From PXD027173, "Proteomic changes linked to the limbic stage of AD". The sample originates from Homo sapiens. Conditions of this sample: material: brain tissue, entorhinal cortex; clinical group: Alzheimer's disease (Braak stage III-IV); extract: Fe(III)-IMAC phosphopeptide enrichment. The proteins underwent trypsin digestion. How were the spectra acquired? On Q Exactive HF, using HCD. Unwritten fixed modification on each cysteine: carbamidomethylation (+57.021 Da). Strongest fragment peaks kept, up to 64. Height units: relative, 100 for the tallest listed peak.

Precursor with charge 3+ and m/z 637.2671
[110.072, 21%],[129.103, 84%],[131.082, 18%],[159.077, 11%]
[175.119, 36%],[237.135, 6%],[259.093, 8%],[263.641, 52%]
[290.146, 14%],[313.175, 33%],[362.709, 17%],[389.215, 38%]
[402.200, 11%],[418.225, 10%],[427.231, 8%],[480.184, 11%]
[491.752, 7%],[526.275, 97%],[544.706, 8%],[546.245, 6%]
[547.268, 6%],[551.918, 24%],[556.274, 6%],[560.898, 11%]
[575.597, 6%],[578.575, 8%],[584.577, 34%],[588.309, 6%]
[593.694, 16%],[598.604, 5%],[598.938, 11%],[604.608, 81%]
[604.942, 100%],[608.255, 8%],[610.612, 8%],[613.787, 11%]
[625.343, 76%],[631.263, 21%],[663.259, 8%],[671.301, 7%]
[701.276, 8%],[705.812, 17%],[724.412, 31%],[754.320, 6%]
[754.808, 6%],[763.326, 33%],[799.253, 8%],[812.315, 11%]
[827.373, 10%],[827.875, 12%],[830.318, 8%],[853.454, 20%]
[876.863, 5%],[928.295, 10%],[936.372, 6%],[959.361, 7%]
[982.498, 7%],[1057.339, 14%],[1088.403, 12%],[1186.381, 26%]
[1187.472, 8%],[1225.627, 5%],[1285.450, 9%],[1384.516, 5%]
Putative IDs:
  SAKDS[Phospho]DDEEEVVHVDR: 0.99
Mods: phosphorylation on S5
Elemental formula: C73H117N22O36P
Calculated monoisotopic mass: 1908.7738 Da
Cleavages seen: 15 of 15
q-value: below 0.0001
Source protein: Syntaxin-1B (STX1B, P61266)
Taxon: Homo sapiens
Measured neutral mass: 1908.779 Da
Matched peaks: y1 +R = 175.119, y2 +D = 290.146, y3 +V = 389.215, y4 +H = 526.275, y4^2+ = 263.641, y5 +V = 625.343, y5^2+ = 313.175, y6 +V = 724.412, y6^2+ = 362.709, y7 +E = 853.454, y7^2+ = 427.231, y8 +E = 982.498, y8^2+ = 491.752, y9^2+ +E = 556.274, y10^2+ +D = 613.787, y11^2+ +D = 671.301, y13^2+ +DS[Phospho] = 812.315, y14^3+ +K = 584.577, y15^3+ +A = 608.255, b2 +SA = 159.077, b4 +KD = 402.200, b7 +S[Phospho]DD = 799.253, b8 +E = 928.295, b9 +E = 1057.339, b10 +E = 1186.381, b10^2+ = 593.694, b11 +V = 1285.450, b12 +V = 1384.516, y7-H2O^2+ = 418.225, y9-H2O^2+ = 547.268, y12-H3PO4^2+ = 705.812, y13-H3PO4^2+ = 763.326, y14-H3PO4^2+ = 827.373, b7-H3PO4 = 701.276, b8-H3PO4 = 830.318, b9-H3PO4 = 959.361, b9-H3PO4^2+ = 480.184, b10-H3PO4 = 1088.403, b10-H3PO4^2+ = 544.706, b11-H3PO4 = 1187.472, a2 = 131.082, p-H3PO4^3+ = 604.608, p-H2O^3+ = 631.263, int VH = 237.135, int EE = 259.093, imm H = 110.072, p-H3PO4^3+ isotope = 604.942, y14-H3PO4^2+ isotope = 827.875